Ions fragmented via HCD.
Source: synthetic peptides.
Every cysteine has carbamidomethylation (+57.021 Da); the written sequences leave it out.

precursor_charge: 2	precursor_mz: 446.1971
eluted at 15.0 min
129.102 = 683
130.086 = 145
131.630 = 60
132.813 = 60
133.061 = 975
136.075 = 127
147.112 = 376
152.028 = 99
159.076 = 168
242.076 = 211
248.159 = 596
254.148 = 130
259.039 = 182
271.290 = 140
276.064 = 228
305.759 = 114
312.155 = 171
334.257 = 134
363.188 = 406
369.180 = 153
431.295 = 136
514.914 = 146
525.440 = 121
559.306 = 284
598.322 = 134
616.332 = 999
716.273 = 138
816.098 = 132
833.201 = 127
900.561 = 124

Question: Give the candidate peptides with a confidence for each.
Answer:
1. DCGPVDTK (0.99)

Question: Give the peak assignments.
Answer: 129.102 y1-H2O, 130.086 y1-NH3, 147.112 y1, 248.159 y2, 254.148 internal GPV, 276.064 b2, 312.155 internal PVD, 363.188 y3, 559.306 y5, 598.322 y6-H2O, 616.332 y6

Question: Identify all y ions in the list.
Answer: y1, y2, y3, y5 and y6.

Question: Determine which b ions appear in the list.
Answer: b2.

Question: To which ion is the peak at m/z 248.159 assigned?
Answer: m/z 248.159 represents y2, namely the last 2 residues (TK), charge 1+.

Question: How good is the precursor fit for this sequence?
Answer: Calculated m/z: 446.1975; error: -0.8 ppm.